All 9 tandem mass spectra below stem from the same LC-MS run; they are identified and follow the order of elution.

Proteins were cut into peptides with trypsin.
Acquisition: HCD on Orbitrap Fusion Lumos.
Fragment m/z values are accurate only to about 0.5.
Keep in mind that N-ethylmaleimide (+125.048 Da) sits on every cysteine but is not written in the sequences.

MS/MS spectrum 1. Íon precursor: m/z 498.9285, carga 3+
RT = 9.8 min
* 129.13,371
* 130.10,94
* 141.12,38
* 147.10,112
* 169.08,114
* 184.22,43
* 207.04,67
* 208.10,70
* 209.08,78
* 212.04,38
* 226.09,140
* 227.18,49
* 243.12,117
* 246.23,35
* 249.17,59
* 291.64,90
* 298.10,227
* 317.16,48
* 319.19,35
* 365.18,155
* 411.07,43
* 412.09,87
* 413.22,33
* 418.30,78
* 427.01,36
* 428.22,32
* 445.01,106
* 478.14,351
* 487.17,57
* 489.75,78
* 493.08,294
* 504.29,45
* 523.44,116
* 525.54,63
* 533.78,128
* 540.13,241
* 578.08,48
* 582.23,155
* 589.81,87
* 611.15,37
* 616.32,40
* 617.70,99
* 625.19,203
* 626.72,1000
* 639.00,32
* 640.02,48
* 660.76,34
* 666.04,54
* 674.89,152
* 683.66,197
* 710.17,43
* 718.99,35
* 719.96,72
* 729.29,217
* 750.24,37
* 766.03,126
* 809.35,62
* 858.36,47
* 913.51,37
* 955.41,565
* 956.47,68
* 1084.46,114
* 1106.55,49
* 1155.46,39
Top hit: KNPAEPEFHQAVK - high, 99%
Monoisotopic mass: 1493.7627 Da | Neutral mass: 1493.764 Da
What each peak is: 626.72 -> y11²⁺; 955.41 -> y8; 129.13 -> y1-H2O; 478.14 -> y8²⁺; 493.08 -> precursor-H2O³⁺; 540.13 -> b5; 729.29 -> y6; 625.19 -> b11²⁺; 683.66 -> y12²⁺; 365.18 -> y6²⁺; 582.23 -> y5; 674.89 -> b12²⁺ or y12-H2O²⁺; 226.09 -> b2-NH3; 533.78 -> y9-H2O²⁺; 243.12 -> b2; 1084.46 -> y9; 147.10 -> y1; 617.70 -> y11-H2O²⁺; 291.64 -> y5²⁺; 589.81 -> b10²⁺; 956.47 -> y8 13C; 317.16 -> y3; 858.36 -> y7; 411.07 -> b4; 616.32 -> b11-H2O²⁺; 1155.46 -> y10; 246.23 -> y2

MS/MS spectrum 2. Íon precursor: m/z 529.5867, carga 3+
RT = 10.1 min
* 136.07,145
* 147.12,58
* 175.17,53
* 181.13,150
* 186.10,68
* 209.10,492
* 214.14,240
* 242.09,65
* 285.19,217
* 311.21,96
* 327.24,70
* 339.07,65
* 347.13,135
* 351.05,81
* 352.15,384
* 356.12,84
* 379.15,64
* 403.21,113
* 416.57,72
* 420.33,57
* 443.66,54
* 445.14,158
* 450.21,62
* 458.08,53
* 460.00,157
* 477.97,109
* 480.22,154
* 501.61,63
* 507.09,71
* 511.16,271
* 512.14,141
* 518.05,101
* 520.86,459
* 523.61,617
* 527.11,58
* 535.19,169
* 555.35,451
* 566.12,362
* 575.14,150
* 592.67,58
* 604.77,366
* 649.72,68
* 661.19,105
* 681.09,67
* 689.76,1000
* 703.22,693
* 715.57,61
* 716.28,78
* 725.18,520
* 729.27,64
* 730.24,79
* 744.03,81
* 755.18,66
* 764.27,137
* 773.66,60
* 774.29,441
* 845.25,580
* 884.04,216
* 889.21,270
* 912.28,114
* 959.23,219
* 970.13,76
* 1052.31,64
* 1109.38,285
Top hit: HAGLVGYGEHYNNR - high, 99%
Monoisotopic mass: 1585.7386 Da | Neutral mass: 1585.738 Da
What each peak is: 689.76 -> y12²⁺; 703.22 -> y5; 523.61 -> precursor-H2O³⁺; 725.18 -> y13²⁺; 209.10 -> b2; 555.35 -> y9²⁺; 352.15 -> y5²⁺; 604.77 -> y10²⁺; 566.12 -> y4; 1109.38 -> y9; 511.16 -> b10²⁺; 889.21 -> y7; 535.19 -> b6; 445.14 -> y7²⁺; 181.13 -> a2 or b4-H2O²⁺; 136.07 -> Imm-Y; 403.21 -> y3; 477.97 -> b5 or y13-H2O³⁺; 661.19 -> y11²⁺; 351.05 -> a4; 716.28 -> y13-H2O²⁺; 416.57 -> y6²⁺; 649.72 -> b12²⁺; 755.18 -> b8; 379.15 -> b4; 1052.31 -> y8; 450.21 -> a5; 592.67 -> b11²⁺; 175.17 -> y1

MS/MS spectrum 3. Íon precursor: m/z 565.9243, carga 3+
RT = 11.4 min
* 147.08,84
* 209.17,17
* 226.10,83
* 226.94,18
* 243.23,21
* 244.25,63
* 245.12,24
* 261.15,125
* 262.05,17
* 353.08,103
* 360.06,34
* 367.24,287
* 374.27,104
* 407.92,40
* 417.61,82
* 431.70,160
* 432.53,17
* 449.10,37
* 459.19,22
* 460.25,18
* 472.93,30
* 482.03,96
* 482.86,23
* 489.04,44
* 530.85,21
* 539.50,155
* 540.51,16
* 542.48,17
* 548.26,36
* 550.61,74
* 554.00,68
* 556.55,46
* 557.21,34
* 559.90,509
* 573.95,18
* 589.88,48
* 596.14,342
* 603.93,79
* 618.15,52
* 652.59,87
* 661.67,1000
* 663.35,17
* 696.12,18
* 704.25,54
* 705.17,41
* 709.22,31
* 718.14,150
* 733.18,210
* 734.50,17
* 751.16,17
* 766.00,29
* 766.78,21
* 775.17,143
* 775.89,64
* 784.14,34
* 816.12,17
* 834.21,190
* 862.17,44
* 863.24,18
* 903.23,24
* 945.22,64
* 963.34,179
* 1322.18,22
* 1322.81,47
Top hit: REYFHETDEDINK - high, 99%
Monoisotopic mass: 1694.7536 Da | Neutral mass: 1694.751 Da
What each peak is: 661.67 -> b10²⁺; 559.90 -> precursor-H2O³⁺; 596.14 -> b4; 367.24 -> y6²⁺ or b5²⁺; 733.18 -> y6 or b5; 834.21 -> y7; 963.34 -> y8 or b7; 431.70 -> b6²⁺; 539.50 -> b8²⁺; 718.14 -> b11²⁺; 775.17 -> b12²⁺; 261.15 -> y2; 374.27 -> y3; 482.03 -> y8²⁺ or b7²⁺; 652.59 -> b10-H2O²⁺; 147.08 -> y1; 417.61 -> y7²⁺; 550.61 -> y9²⁺; 618.15 -> y5; 489.04 -> y4; 862.17 -> b6; 449.10 -> b3; 709.22 -> b11-H2O²⁺; 863.24 -> b6 13C

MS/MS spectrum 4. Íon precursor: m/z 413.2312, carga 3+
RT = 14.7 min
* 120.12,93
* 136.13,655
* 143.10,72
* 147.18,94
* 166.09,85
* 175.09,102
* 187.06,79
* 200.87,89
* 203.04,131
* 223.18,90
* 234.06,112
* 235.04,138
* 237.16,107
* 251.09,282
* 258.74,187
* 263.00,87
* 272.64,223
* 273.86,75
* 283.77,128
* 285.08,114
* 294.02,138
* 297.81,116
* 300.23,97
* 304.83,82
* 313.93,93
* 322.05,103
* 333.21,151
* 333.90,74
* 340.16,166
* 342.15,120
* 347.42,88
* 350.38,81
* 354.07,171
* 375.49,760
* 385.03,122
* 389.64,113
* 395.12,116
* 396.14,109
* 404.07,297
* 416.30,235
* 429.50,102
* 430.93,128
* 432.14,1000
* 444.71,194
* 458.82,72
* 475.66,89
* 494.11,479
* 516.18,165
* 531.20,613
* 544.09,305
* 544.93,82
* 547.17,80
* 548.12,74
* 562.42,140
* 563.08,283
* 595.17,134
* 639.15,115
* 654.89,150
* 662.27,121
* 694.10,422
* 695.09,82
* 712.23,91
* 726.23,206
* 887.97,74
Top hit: LHVGHYVGSLR - high, 99%
Monoisotopic mass: 1236.6727 Da | Neutral mass: 1236.672 Da
What each peak is: 432.14 -> y4; 375.49 -> y10³⁺; 136.13 -> Imm-Y; 531.20 -> y5; 494.11 -> y9²⁺; 694.10 -> y6; 544.09 -> b5; 563.08 -> y10²⁺; 251.09 -> b2; 416.30 -> y7²⁺; 272.64 -> b5²⁺; 444.71 -> y8²⁺; 354.07 -> b6²⁺; 322.05 -> a3; 175.09 -> y1; 475.66 -> b9²⁺; 695.09 -> y6 13C; 544.93 -> b5 13C

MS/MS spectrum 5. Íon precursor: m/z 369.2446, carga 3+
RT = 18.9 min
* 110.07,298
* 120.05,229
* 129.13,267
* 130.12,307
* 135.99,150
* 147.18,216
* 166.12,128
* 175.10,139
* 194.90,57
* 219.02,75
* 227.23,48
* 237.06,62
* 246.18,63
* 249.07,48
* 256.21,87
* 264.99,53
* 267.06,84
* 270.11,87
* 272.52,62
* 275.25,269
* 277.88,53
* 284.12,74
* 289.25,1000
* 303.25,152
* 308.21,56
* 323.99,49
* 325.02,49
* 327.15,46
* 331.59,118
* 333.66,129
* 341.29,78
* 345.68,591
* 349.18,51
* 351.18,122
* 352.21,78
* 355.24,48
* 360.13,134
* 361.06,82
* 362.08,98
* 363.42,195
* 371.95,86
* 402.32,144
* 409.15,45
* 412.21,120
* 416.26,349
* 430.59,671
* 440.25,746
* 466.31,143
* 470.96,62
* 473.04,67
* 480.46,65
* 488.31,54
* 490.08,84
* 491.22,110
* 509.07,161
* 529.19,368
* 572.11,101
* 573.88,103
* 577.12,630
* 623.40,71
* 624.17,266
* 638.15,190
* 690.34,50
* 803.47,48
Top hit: RVLAHLLGVK - high, 99%
Monoisotopic mass: 1104.7131 Da | Neutral mass: 1104.712 Da
What each peak is: 289.25 -> b5²⁺; 440.25 -> b4; 430.59 -> b8²⁺; 577.12 -> b5; 345.68 -> b6²⁺; 529.19 -> y5; 416.26 -> y4; 110.07 -> Imm-H; 147.18 -> y1; 363.42 -> precursor-H2O³⁺; 303.25 -> y3; 402.32 -> b7²⁺; 333.66 -> y6²⁺; 351.18 -> b3-H2O; 256.21 -> b2; 341.29 -> a3; 480.46 -> b9²⁺; 246.18 -> y2; 690.34 -> b6; 803.47 -> b7

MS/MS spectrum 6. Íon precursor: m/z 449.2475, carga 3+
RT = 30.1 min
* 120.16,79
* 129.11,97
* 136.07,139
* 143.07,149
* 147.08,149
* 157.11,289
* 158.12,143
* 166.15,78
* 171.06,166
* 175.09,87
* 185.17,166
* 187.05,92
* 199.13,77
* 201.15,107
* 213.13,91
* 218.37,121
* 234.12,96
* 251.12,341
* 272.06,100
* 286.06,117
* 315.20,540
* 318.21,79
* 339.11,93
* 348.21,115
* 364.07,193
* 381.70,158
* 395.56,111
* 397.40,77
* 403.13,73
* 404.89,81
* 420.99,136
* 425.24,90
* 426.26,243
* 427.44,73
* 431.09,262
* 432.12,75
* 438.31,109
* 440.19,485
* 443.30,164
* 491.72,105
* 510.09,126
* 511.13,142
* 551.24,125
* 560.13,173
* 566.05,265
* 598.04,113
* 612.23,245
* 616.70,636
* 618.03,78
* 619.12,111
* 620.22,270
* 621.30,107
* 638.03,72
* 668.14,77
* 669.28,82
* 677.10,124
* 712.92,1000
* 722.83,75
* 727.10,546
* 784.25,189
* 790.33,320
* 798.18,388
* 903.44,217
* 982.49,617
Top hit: ILHPTCIQPAK - high, 99%
Monoisotopic mass: 1344.7224 Da | Neutral mass: 1344.721 Da
What each peak is: 616.70 -> y10²⁺; 982.49 -> y8; 315.20 -> y3; 790.33 -> b6; 903.44 -> b7; 364.07 -> b3; 784.25 -> y6; 560.13 -> y9²⁺; 147.08 -> y1; 395.56 -> b6²⁺; 491.72 -> y8²⁺; 129.11 -> y1-H2O; 425.24 -> y4-H2O; 199.13 -> a2

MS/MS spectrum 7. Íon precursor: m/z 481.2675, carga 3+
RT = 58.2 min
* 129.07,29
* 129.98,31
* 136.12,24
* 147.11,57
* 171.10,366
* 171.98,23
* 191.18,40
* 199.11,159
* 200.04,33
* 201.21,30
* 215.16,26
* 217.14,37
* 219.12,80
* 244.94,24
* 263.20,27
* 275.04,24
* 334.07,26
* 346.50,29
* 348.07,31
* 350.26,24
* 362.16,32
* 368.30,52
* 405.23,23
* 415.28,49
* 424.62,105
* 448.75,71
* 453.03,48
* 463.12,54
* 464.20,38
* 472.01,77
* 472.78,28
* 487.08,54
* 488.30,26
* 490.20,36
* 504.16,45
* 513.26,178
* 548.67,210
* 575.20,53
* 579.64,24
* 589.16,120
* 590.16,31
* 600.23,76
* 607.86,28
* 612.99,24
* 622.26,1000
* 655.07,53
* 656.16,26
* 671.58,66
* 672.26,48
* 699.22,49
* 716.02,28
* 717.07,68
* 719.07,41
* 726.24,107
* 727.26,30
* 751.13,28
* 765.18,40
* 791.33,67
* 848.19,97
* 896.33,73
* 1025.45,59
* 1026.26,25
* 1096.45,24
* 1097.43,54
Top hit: VVFAEGIHPTMLK - high, 99%
Monoisotopic mass: 1440.7799 Da | Neutral mass: 1440.781 Da
What each peak is: 622.26 -> y11²⁺; 171.10 -> a2; 548.67 -> y10²⁺; 513.26 -> y9²⁺; 199.11 -> b2; 589.16 -> y5; 726.24 -> y6; 896.33 -> y8; 448.75 -> y8²⁺; 1025.45 -> y9; 147.11 -> y1; 590.16 -> y5 13C; 727.26 -> y6 13C; 1026.26 -> y9 13C; 1096.45 -> y10

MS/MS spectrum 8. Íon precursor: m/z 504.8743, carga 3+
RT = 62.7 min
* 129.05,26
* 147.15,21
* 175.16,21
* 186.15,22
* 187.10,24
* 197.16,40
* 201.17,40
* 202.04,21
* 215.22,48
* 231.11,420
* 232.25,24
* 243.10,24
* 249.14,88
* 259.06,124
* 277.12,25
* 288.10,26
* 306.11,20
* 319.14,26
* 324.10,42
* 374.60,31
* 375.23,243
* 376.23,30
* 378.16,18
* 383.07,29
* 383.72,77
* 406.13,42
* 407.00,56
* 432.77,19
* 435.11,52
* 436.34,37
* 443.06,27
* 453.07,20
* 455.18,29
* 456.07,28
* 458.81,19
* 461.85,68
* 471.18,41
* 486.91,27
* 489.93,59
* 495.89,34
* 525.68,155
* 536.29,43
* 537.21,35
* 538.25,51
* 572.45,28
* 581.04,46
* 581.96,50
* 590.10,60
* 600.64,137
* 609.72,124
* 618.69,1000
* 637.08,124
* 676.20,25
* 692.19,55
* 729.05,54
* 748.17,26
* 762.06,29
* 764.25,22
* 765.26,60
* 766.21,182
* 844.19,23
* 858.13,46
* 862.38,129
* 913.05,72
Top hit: EFGEHFEFDCK - high, 99%
Monoisotopic mass: 1511.6027 Da | Neutral mass: 1511.601 Da
What each peak is: 618.69 -> y9²⁺; 375.23 -> y2 or y5-NH3²⁺; 766.21 -> y5; 525.68 -> y7²⁺; 259.06 -> b2-H2O; 637.08 -> y4; 609.72 -> y9-H2O²⁺; 249.14 -> a2; 383.72 -> y5²⁺; 590.10 -> y8²⁺; 489.93 -> y3; 692.19 -> y10²⁺; 277.12 -> b2; 306.11 -> a3

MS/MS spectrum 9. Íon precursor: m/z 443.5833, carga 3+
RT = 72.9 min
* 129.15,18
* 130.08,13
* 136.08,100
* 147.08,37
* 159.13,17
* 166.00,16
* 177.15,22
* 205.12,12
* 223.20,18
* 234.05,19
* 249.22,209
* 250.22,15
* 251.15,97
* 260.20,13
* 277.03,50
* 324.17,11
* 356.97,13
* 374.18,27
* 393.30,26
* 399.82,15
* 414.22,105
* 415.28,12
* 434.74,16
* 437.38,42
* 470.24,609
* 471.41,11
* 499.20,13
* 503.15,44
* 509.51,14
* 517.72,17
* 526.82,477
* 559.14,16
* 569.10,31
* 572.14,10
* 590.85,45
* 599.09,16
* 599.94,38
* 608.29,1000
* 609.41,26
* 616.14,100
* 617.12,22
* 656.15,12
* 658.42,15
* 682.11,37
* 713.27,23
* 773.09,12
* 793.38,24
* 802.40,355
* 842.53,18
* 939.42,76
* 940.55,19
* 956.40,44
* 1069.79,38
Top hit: IYLHWLENIK - high, 99%
Monoisotopic mass: 1327.7289 Da | Neutral mass: 1327.728 Da
What each peak is: 608.29 -> y9²⁺; 470.24 -> y7²⁺; 526.82 -> y8²⁺; 802.40 -> y6; 249.22 -> a2; 414.22 -> b6²⁺; 136.08 -> Imm-Y; 616.14 -> y5; 939.42 -> y7; 277.03 -> b2; 503.15 -> y4; 147.08 -> y1; 374.18 -> y3; 713.27 -> b5; 617.12 -> y5 13C; 940.55 -> y7 13C